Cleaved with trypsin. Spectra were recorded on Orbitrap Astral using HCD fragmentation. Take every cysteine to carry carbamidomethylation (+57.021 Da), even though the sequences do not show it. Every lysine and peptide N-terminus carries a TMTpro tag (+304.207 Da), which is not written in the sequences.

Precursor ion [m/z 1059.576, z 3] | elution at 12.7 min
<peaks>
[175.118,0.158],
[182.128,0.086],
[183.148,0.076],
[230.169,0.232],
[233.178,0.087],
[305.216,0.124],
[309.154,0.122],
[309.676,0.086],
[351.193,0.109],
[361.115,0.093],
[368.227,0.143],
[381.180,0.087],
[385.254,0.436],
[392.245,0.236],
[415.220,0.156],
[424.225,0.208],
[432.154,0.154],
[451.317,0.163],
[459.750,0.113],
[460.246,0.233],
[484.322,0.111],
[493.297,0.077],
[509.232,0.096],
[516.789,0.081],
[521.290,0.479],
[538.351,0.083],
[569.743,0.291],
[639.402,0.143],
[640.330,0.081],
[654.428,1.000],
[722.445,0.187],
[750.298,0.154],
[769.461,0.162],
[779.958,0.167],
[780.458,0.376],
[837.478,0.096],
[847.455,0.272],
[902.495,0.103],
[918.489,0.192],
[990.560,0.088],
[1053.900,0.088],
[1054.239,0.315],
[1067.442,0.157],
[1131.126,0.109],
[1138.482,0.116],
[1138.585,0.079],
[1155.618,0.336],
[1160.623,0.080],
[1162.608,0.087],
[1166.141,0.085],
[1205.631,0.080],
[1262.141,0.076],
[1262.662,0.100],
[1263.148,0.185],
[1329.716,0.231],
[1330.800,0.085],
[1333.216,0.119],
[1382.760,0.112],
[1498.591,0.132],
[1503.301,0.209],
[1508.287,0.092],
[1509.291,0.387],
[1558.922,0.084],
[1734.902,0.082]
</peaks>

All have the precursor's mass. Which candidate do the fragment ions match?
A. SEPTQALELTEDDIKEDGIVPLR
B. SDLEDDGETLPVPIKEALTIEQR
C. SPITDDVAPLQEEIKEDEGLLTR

SEPTQALELTEDDIKEDGIVPLR, choice A.

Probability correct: 99%
Labelled peaks: 175.118 is y1; 305.216 is intact tag; 368.227 is y3-NH3; 385.254 is y3; 392.245 is b1; 484.322 is y4; 493.297 is a2; 521.290 is b2; 640.330 is internal PTQALE; 654.428 is y6; 722.445 is y10(2+); 769.461 is y7; 779.958 is y11(2+); 837.478 is y12(2+); 847.455 is b5; 918.489 is b6; 1053.900 is p-NH3(3+); 1054.239 is p-NH3(3+) isotope; 1131.126 is b15-H2O(2+); 1160.623 is b8; 1262.141 is b17(2+); 1330.800 is y9; 1558.922 is y11
Further peaks fit a co-eluting peptide: NDDDSSEAMNDILAQVATNTETSK (3+), giving 451.317 is y1; 538.351 is y2; 639.402 is y3; 1067.442 is b7; 1138.482 is b8; 1155.618 is y8; 1498.591 is b11